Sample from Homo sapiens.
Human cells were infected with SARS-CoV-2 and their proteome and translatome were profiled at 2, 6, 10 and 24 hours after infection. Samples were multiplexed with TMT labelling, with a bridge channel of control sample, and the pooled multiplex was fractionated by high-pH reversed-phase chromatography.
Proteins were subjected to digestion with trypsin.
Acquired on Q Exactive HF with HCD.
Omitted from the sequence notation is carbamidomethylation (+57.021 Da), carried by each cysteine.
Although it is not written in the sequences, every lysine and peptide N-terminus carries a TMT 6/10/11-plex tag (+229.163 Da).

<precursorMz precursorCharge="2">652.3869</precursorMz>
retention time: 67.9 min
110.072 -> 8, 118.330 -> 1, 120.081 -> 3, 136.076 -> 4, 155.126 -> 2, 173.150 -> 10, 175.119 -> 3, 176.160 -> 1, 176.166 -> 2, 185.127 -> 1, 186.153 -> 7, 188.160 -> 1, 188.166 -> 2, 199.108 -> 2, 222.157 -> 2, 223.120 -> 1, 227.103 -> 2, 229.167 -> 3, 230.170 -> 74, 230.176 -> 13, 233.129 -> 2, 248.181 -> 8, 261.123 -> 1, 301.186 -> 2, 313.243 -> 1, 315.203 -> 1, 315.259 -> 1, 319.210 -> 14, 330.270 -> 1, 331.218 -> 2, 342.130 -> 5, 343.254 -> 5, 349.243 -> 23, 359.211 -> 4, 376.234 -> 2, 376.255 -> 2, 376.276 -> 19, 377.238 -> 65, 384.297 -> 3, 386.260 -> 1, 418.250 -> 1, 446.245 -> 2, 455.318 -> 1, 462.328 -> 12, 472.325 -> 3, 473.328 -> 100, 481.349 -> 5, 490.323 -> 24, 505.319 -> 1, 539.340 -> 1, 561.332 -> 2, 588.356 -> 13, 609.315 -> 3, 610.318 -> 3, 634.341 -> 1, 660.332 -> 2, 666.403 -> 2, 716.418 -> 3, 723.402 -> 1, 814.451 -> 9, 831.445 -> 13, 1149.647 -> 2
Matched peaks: imm(F) at 120.081, int(PE-CO) at 199.108, int(PE) at 227.103, whole tag at 230.170, int(PED) at 342.130, a1 at 349.243, y1 at 376.276, b1 at 377.238, y2-H2O at 455.318, a2 at 462.328, y2 at 473.328, b2 at 490.323, y3 at 588.356, b4 at 716.418, y5 at 814.451, b5 at 831.445
Match: FIPEDPK
Confidence in the match: firm
Chemical formula: C56[13C]8H100N10[15N]2O16
Calculated monoisotopic mass: 1302.7589 Da
Mass error: +0.2 ppm
Cleavages seen: 5 of 6
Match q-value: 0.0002
Protein match: Adhesion G protein-coupled receptor E5 (ADGRE5, P48960)
Residues: 150-156
Stretches of unproven order: P3-E4